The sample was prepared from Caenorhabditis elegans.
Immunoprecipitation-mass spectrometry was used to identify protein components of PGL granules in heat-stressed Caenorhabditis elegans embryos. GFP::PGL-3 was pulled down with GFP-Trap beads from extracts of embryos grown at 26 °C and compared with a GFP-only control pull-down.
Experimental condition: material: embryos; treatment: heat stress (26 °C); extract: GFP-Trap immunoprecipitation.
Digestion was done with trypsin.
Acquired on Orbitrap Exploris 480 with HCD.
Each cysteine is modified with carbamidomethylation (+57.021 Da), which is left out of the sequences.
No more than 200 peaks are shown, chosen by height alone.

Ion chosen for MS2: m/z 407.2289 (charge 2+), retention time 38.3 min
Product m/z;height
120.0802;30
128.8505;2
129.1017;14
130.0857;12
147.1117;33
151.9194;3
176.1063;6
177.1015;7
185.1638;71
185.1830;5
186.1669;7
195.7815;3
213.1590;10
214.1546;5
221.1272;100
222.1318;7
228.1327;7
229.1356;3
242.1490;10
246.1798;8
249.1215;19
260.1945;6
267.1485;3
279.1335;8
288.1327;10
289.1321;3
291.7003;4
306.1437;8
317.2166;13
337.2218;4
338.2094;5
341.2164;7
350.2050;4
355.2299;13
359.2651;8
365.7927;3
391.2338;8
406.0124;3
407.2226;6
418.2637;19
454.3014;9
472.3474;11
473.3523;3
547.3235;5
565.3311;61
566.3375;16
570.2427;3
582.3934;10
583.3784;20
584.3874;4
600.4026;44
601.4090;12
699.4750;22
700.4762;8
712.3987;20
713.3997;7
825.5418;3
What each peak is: 120.0802: immonium F | 129.1017: y1-H2O | 130.0857: y1-NH3 | 147.1117: y1 | 221.1272: a2 | 222.1318: a2 isotope | 249.1215: b2 | 260.1945: y2 | 288.1327: internal-FTG-H2O | 306.1437: internal-FTG | 317.2166: y3 | 418.2637: y4 | 547.3235: y5-H2O | 565.3311: y5 | 566.3375: y5 isotope | 712.3987: y6 | 713.3997: y6 isotope
Possible sequences:
1) TFFTGLK (99%)
Modified residues: none; Elemental formula: C40H60N8O10; Calculated monoisotopic mass: 812.4432 Da; Precursor error: +0.0 ppm; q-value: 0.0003; Taxon: Caenorhabditis elegans; Residues whose order the peaks leave open: none